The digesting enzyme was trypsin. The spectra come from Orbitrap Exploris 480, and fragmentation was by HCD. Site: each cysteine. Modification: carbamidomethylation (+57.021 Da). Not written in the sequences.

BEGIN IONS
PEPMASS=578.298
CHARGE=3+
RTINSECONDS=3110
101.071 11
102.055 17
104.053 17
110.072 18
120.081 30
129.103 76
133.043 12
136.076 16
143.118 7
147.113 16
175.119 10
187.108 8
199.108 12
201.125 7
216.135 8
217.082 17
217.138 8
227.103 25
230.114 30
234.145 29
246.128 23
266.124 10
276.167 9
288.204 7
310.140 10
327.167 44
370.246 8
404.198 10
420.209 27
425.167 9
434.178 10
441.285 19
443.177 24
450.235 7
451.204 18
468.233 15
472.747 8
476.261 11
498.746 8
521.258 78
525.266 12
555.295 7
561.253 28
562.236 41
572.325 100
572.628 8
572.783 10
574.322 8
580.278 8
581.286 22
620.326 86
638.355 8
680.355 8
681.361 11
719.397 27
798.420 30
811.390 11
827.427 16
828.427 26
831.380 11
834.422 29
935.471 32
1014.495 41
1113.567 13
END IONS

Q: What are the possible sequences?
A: KQLAMPETDVVTGESK, probability 99%

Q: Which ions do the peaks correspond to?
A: 147.11 -> y1 +K, 234.15 -> y2 +S, 420.21 -> y4 +GE, 521.26 -> y5 +T, 620.33 -> y6 +V, 719.40 -> y7 +V, 834.42 -> y8 +D, 935.47 -> y9 +T, 581.29 -> y11^2+ +PE, 370.25 -> b3 +KQL, 441.29 -> b4 +A, 572.33 -> b5 +M, 798.42 -> b7 +PE, 450.24 -> b8^2+ +T, 1014.50 -> b9 +D, 1113.57 -> b10 +V, 129.10 -> y1-18, 216.14 -> y2-18, 120.08 -> b2-18^2+, 555.30 -> b5-17, 498.75 -> b9-18^2+, 572.63 -> parent-17^3+, 199.11 -> internal PE-28, 201.13 -> internal VT, 217.08 -> internal TD, 227.10 -> internal PE, 443.18 -> internal PETD, 101.07 -> imm Q, 102.06 -> imm E, 104.05 -> imm M

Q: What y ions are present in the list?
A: y1, y2, y4, y5, y6, y7, y8, y9 and y11.